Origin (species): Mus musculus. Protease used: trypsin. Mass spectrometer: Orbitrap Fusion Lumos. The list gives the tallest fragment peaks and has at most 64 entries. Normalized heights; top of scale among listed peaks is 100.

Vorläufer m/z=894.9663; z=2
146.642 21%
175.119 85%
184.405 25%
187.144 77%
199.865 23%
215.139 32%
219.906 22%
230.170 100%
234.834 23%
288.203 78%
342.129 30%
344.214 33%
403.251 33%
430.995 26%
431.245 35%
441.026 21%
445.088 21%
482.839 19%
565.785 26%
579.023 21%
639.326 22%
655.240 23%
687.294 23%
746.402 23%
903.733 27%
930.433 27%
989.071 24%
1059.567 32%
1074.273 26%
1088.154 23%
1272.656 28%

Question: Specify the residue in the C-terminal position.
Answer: R, that is, arginine.

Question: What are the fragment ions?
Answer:
mz,ion
230.170,tag ion
175.119,y1
288.203,y2
431.245,b2
403.251,a2
344.214,b1
1059.567,y9
342.129,int(PDE)
930.433,b7
746.402,y6

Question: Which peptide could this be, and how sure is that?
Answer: [TMT6plex]-NSSPDEALSLEEIR
Conf.: confident, 99%

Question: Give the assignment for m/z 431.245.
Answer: m/z 431.245 is due to b2, that is, the first 2 residues (NS), charge 1+.

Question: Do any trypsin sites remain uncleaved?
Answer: No missed cleavages.